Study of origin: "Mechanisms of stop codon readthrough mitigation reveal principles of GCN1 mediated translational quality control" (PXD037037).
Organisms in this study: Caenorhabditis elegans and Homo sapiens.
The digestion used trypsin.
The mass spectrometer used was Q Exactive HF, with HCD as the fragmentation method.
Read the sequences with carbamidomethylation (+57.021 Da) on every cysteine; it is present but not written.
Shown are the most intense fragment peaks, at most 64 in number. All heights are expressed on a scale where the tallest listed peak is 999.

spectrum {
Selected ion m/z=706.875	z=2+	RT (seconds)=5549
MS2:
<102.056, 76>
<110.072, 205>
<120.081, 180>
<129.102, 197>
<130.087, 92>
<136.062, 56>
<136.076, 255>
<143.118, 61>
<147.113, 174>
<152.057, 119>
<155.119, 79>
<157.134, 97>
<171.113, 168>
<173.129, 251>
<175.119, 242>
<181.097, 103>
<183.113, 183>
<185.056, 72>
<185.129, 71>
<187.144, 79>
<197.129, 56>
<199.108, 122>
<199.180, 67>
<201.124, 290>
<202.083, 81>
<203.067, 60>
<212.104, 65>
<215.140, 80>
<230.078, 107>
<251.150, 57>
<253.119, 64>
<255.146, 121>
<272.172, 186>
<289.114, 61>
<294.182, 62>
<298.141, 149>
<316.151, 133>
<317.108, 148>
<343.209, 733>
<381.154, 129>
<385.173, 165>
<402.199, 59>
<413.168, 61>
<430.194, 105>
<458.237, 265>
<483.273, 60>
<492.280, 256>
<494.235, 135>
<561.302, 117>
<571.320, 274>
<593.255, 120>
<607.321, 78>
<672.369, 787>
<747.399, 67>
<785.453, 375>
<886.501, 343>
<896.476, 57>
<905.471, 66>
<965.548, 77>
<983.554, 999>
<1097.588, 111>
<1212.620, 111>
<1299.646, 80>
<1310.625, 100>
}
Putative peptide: LSDNPTLTIDAPR
ID confidence: 99%
Not ruled out: none in contention
Mods: none; Formula: C60H101N17O22; Theoretical neutral mass: 1411.7307 Da; Share of listed intensity explained: 71%; Cleavages seen: 12 of 12; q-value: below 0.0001; Organism: Caenorhabditis elegans; Precursor neutral mass: 1411.735 Da; Order not fixed by the main ion series: none
Peaks accounted for: 983.554 = y9 | 672.369 = y6 | 343.209 = y3 | 785.453 = y7 | 886.501 = y8 | 201.124 = b2 | 571.320 = y5 | 458.237 = y4 | 492.280 = y9^2 | 173.129 = a2 | 175.119 = y1 | 272.172 = y2 | 183.113 = b2-H2O | 171.113 = int PT-CO | 298.141 = b3-H2O | 317.108 = int SDN | 316.151 = b3 | 199.108 = int PT | 255.146 = y2-NH3 | 1212.620 = y11 | 1097.588 = y10 | 230.078 = int DN | 430.194 = b4 | 181.097 = int PT-H2O | 202.083 = int DN-CO | 215.140 = int TL | 1299.646 = y12 | 187.144 = int TL-CO | 965.548 = y9-H2O | 185.056 = int SD-H2O | 212.104 = int NP | 413.168 = b4-NH3 | 483.273 = y9-H2O^2 | 203.067 = int SD | 402.199 = a4 | 197.129 = int TL-H2O